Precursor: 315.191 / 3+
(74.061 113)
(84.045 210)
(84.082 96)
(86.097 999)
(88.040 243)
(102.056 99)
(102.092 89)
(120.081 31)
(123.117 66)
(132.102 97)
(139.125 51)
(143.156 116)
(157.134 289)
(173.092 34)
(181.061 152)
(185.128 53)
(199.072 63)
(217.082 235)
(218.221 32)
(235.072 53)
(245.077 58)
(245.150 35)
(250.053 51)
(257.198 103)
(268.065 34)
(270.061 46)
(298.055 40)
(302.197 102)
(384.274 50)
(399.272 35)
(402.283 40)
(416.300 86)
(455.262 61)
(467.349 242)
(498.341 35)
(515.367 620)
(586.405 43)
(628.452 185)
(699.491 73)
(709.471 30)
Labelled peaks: 132.102 y1, 416.300 y3, 515.367 y4, 628.452 y5, 699.491 y6, 245.077 b2, 399.272 y3-NH3, 498.341 y4-NH3, 88.040 a1, 217.082 a2, 157.134 int(AI-CO), 185.128 int(AI), 384.274 int(VRK), 84.045 immonium E-H2O, 84.082 immonium K-NH3, 86.097 immonium L/I, 102.056 immonium E
Peptide call: DEAIVRKL, 99%
Elemental formula: C41H74N12O13
Monoisotopic mass: 942.5498 Da
Share of listed intensity explained: 68%
Cleavages seen: 5 of 7
Taxon: Homo sapiens
Order not shown by the fragments: D1-E2, R6-K7

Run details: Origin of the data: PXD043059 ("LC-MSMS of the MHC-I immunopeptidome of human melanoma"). This sample is of Homo sapiens origin. Experimental condition: extract: MHC class I immunoprecipitated peptides. These peptides were analyzed without prior protease digestion. Instrument used: orbitrap.